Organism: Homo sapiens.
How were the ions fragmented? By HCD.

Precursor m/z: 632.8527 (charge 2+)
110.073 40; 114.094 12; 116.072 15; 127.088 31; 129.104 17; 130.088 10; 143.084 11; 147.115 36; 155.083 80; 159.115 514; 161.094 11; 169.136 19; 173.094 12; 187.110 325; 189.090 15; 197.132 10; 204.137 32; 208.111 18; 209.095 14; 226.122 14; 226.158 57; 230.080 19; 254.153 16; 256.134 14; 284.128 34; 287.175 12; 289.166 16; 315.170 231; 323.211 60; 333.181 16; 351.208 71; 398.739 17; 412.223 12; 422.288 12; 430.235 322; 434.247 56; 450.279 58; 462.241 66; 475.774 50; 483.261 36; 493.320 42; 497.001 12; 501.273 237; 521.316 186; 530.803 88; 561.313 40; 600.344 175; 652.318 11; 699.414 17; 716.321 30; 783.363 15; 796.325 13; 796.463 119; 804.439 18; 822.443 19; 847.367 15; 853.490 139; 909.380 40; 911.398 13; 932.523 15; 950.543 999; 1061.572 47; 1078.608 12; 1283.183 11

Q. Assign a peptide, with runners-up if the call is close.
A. SVQPGPVVAPGEK, 0.99

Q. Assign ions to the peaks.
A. 127.088 -> internal PG-CO, 129.104 -> y1-H2O, 130.088 -> y1-NH3, 147.115 -> y1, 155.083 -> internal PG, 159.115 -> a2, 169.136 -> internal PV-CO, 187.110 -> b2, 197.132 -> internal PV, 226.122 -> internal QP, 254.153 -> internal GPV, 284.128 -> internal PGE, 287.175 -> a3, 315.170 -> b3, 333.181 -> y3, 351.208 -> internal PGPV, 398.739 -> y8++, 412.223 -> b4, 430.235 -> y4, 450.279 -> internal PGPVV, 475.774 -> y10++, 483.261 -> y5-H2O, 501.273 -> y5, 521.316 -> internal PGPVVA, 530.803 -> y11-H2O++, 600.344 -> y6, 699.414 -> y7, 796.463 -> y8, 853.490 -> y9, 932.523 -> b10, 950.543 -> y10, 1061.572 -> y11-NH3, 1078.608 -> y11

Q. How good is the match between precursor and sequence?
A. Referenced to the computed m/z of 632.8484, the error is +6.8 ppm.

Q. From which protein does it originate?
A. Leukocyte immunoglobulin-like receptor subfamily A member 3 (LILRA3, Q8N6C8), residues 229 to 241.

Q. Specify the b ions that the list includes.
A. b2, b3, b4 and b10.

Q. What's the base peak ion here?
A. Identity of m/z 950.543: y10 - the last 10 residues (PGPVVAPGEK), charge 1+.